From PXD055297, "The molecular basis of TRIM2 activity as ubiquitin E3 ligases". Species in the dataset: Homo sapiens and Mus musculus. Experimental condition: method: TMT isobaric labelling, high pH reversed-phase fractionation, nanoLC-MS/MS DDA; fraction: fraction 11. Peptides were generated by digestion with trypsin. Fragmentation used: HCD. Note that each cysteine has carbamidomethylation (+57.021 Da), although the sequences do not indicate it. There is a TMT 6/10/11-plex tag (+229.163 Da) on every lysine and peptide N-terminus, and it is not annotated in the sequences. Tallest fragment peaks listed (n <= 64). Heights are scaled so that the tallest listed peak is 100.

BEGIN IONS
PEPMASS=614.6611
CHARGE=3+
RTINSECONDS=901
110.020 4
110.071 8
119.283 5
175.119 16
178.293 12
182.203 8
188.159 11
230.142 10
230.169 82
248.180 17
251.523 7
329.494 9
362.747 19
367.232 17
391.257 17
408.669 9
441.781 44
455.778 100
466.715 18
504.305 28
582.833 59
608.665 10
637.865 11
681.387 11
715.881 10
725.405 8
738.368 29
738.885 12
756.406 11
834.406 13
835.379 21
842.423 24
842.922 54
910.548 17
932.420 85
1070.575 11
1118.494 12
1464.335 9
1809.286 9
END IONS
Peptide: HKGEPPTSSCQR
P(correct): 0.99
Matched intensity: 54%; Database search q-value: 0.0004; Protein's organism: Mus musculus; Neutral mass: 1840.961 Da; Residues whose order the peaks leave open: P6-Q11
Explained peaks: 110.071 imm(H) | 175.119 y1 | 230.169 cleaved tag | 362.747 b2++ | 367.232 b1 | 391.257 b3++ | 455.778 b4++ | 466.715 y8++ | 504.305 b5++ | 637.865 b8-H2O++ | 681.387 b9-H2O++ | 835.379 y7 | 910.548 b4 | 932.420 y8 | 1118.494 y10